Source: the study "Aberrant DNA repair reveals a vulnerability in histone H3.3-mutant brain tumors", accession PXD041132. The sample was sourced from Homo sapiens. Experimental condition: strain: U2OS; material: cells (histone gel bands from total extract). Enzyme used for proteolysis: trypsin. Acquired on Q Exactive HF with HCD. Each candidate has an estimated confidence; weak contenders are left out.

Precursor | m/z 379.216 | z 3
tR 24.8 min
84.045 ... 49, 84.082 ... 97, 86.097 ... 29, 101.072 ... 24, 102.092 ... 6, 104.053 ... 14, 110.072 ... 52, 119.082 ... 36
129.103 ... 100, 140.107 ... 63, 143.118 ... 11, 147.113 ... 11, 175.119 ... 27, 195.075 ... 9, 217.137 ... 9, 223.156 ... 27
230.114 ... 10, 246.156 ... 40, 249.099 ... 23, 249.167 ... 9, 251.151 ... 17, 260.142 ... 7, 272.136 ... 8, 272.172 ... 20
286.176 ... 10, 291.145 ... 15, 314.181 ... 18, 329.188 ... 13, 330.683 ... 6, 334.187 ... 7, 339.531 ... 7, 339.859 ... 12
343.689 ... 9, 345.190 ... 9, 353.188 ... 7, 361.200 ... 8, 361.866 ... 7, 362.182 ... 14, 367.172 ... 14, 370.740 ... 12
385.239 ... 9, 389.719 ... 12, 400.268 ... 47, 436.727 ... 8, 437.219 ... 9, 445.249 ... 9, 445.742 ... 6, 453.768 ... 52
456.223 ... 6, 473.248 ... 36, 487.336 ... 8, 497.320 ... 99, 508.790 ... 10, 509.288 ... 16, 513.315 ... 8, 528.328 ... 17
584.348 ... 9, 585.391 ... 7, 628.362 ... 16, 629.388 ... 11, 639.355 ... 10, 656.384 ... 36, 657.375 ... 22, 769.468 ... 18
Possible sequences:
1. TQHIQQPRK 0.99
Modifications: none
Molecular formula: C48H82N18O14
Calculated monoisotopic mass: 1134.6258 Da
Matched intensity: 44%
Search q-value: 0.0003
Source protein: Death-associated protein 1 (DAP, P51397)
Protein positions: 94-102
Species: Homo sapiens
Order taken from the database: T1-Q2, P7-R8
Ions assigned:
84.045 ... 49 <Imm-Q-NH3>, 84.082 ... 97 <Imm-K-NH3>, 86.097 ... 29 <Imm-L/I>, 101.072 ... 24 <Imm-Q>, 102.092 ... 6 <unassigned>, 104.053 ... 14 <unassigned>, 110.072 ... 52 <Imm-H>, 119.082 ... 36 <unassigned>
129.103 ... 100 <y1-H2O>, 140.107 ... 63 <unassigned>, 143.118 ... 11 <unassigned>, 147.113 ... 11 <y1>, 175.119 ... 27 <unassigned>, 195.075 ... 9 <unassigned>, 217.137 ... 9 <unassigned>, 223.156 ... 27 <unassigned>
230.114 ... 10 <b2>, 246.156 ... 40 <unassigned>, 249.099 ... 23 <unassigned>, 249.167 ... 9 <unassigned>, 251.151 ... 17 <unassigned>, 260.142 ... 7 <unassigned>, 272.136 ... 8 <unassigned>, 272.172 ... 20 <unassigned>
286.176 ... 10 <unassigned>, 291.145 ... 15 <unassigned>, 314.181 ... 18 <unassigned>, 329.188 ... 13 <unassigned>, 330.683 ... 6 <unassigned>, 334.187 ... 7 <unassigned>, 339.531 ... 7 <unassigned>, 339.859 ... 12 <unassigned>
343.689 ... 9 <unassigned>, 345.190 ... 9 <unassigned>, 353.188 ... 7 <unassigned>, 361.200 ... 8 <unassigned>, 361.866 ... 7 <unassigned>, 362.182 ... 14 <unassigned>, 367.172 ... 14 <b3>, 370.740 ... 12 <unassigned>
385.239 ... 9 <y6++>, 389.719 ... 12 <unassigned>, 400.268 ... 47 <y3>, 436.727 ... 8 <unassigned>, 437.219 ... 9 <unassigned>, 445.249 ... 9 <unassigned>, 445.742 ... 6 <unassigned>, 453.768 ... 52 <y7++>
456.223 ... 6 <unassigned>, 473.248 ... 36 <unassigned>, 487.336 ... 8 <unassigned>, 497.320 ... 99 <unassigned>, 508.790 ... 10 <unassigned>, 509.288 ... 16 <y8-NH3++>, 513.315 ... 8 <unassigned>, 528.328 ... 17 <y4>
584.348 ... 9 <unassigned>, 585.391 ... 7 <unassigned>, 628.362 ... 16 <unassigned>, 629.388 ... 11 <unassigned>, 639.355 ... 10 <y5-NH3>, 656.384 ... 36 <y5>, 657.375 ... 22 <unassigned>, 769.468 ... 18 <y6>